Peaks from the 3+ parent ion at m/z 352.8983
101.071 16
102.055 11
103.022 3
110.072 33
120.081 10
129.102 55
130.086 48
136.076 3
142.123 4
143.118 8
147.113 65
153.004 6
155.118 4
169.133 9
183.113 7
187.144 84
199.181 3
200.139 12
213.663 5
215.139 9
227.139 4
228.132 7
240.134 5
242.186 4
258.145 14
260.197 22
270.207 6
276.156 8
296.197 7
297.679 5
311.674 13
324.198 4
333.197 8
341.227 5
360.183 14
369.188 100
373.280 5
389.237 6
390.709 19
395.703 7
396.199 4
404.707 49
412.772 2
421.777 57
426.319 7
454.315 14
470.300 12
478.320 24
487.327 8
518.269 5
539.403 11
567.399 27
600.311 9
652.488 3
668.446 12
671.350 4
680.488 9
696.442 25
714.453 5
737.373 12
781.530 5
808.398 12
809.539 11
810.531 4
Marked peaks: 187.144 -> a2; 147.113 -> y1; 421.777 -> y7++; 129.102 -> y1-H2O; 130.086 -> y1-NH3; 478.320 -> y8++; 258.145 -> y2-H2O; 454.315 -> internal LARL; 668.446 -> b6; 102.055 -> immonium E; 215.139 -> b2; 276.156 -> y2; 389.237 -> y3; 781.530 -> b7; 341.227 -> internal LAR; 412.772 -> y7-H2O++
Best match: TLARLILEK - 0.99
Mods: none | Elemental formula: C48H89N13O13 | Calculated mass: 1055.6703 Da | Bonds covered: 5 of 8 | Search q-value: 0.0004 | Protein match: 2',3'-cyclic-nucleotide 3'-phosphodiesterase (Cnp, P16330) | Position in protein: 65-73 | Cleavage: one end was not made by the enzyme | Order taken from the database: A3-I6

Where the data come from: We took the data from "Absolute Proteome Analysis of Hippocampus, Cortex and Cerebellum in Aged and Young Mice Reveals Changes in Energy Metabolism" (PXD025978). organism=Mus musculus. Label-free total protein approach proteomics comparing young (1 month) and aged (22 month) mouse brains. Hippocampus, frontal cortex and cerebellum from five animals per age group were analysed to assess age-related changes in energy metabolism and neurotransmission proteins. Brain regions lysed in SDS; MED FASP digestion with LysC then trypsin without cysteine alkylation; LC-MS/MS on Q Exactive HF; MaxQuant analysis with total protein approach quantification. Peptides were generated by digestion with trypsin. Peptides were fragmented with HCD and the spectra were recorded on Q Exactive HF.